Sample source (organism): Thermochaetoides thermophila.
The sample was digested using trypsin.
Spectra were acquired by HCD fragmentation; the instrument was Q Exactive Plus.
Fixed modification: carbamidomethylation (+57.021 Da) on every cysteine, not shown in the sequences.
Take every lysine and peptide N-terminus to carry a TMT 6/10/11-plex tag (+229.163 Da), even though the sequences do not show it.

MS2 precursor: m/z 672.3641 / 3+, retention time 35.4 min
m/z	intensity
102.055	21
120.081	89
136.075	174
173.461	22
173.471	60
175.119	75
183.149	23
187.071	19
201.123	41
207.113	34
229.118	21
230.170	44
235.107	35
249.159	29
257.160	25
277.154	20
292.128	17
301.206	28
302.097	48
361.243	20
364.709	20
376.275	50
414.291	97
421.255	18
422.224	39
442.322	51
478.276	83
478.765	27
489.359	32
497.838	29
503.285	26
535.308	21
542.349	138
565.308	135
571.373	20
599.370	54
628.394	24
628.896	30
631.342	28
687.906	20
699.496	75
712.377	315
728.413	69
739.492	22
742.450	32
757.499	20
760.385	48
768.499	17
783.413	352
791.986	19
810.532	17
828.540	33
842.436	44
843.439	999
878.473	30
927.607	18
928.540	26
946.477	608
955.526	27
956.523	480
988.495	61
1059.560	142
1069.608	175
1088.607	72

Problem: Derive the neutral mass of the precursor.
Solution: (m/z − 1.00728) × 3 = 2014.070 Da.

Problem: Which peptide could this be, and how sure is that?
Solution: {"AIQGEN[Deamidated]IIYAFSGFVR": "high, 99%"}

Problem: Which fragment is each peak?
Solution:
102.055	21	imm. E
120.081	89	imm. F
136.075	174	imm. Y
173.461	22	?
173.471	60	?
175.119	75	y1
183.149	23	?
187.071	19	int. GE
201.123	41	int. N[Deamidated]I-CO
207.113	34	int. YA-CO
229.118	21	int. N[Deamidated]I
230.170	44	whole tag
235.107	35	int. YA
249.159	29	int. IY-CO
257.160	25	y2-NH3
277.154	20	int. IY
292.128	17	int. FSG
301.206	28	b1
302.097	48	int. GEN[Deamidated]
361.243	20	?
364.709	20	?
376.275	50	?
414.291	97	b2
421.255	18	y3
422.224	39	?
442.322	51	?
478.276	83	y4
478.765	27	?
489.359	32	?
497.838	29	?
503.285	26	?
535.308	21	?
542.349	138	b3
565.308	135	y5
571.373	20	a4
599.370	54	b4
628.394	24	?
628.896	30	?
631.342	28	?
687.906	20	?
699.496	75	?
712.377	315	y6
728.413	69	b5
739.492	22	?
742.450	32	?
757.499	20	?
760.385	48	?
768.499	17	?
783.413	352	y7
791.986	19	?
810.532	17	?
828.540	33	?
842.436	44	?
843.439	999	b6
878.473	30	?
927.607	18	?
928.540	26	?
946.477	608	y8
955.526	27	?
956.523	480	b7
988.495	61	?
1059.560	142	y9
1069.608	175	b8
1088.607	72	?

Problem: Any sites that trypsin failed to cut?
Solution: None present.

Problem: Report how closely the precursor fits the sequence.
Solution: Calc. m/z 672.3648, error -1.1 ppm.

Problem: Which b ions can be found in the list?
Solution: b1, b2, b3, b4, b5, b6, b7 and b8.

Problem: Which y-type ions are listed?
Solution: y1, y3, y4, y5, y6, y7, y8 and y9.